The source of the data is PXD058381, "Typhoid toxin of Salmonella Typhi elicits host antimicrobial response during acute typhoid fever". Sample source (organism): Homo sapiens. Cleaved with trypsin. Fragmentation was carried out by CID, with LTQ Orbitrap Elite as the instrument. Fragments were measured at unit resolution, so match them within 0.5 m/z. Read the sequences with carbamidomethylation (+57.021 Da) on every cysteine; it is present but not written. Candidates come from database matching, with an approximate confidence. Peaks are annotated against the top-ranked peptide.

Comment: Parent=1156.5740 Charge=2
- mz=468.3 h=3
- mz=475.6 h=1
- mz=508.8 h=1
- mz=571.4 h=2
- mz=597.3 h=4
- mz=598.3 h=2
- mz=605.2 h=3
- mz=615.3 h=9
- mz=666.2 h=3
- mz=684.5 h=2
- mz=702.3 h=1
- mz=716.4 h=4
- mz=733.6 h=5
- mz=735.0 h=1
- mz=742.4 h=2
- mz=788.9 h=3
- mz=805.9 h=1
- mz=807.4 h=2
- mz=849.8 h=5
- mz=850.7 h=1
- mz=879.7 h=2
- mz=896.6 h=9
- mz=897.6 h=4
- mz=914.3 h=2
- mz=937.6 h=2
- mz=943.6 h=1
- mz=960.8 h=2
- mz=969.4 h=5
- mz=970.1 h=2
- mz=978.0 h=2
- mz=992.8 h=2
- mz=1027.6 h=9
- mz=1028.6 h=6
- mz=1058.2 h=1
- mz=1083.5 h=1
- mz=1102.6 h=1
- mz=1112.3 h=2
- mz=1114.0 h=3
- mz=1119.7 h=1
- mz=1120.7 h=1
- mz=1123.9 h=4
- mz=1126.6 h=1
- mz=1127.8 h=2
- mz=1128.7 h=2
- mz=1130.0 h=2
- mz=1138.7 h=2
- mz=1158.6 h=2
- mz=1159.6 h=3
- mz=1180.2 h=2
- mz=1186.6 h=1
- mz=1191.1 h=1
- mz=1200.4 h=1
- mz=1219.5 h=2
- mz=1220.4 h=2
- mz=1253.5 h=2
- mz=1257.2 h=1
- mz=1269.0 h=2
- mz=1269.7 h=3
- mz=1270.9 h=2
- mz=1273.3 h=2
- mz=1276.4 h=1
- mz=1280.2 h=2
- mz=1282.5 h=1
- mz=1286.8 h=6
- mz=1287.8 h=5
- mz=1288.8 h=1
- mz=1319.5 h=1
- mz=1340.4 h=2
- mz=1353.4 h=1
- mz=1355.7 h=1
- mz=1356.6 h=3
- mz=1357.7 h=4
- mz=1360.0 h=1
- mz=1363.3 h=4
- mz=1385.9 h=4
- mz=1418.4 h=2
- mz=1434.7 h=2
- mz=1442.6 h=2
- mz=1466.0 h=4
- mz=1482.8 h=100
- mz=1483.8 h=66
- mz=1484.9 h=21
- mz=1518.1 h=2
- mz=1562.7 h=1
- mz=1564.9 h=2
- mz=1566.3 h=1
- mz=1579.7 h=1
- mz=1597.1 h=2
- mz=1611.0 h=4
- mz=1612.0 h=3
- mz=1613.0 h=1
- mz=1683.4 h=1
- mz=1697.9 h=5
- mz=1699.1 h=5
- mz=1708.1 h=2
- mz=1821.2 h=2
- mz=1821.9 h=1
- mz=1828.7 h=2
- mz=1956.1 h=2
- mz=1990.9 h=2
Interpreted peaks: y6 733.6; y7 +Y 896.6; y8 +M 1027.6; y10 +QM 1286.8; y11 +V 1385.9; y12 +P 1482.8; y13 +K 1611.0; y14 +S 1697.9; y14(2+) 849.8; y15(2+) +E 914.3; y16(2+) +Q 978.0; b5 615.3; b14 1708.1; y6-NH3 716.4; y10-NH3 1269.7; y12-NH3 1466.0; b4-H2O 468.3; b5-H2O 597.3; y7 13C 897.6; y8 13C 1028.6; y10-NH3 13C 1270.9; y10 13C 1287.8; y12 13C 1483.8; y13 13C 1612.0; y14 13C 1699.1
Rank 1: [+27.9949]-VTEQESKPVQMMYQIGLFR 85%
Elemental formula: C102H162N26O31S2
Monoisotopic mass: 2311.1341 Da
Share of listed intensity explained: 63%
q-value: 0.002
Precursor neutral mass: 2311.133 Da
Residues the ladder does not order: V1-E3, Q10-M11, I15-R19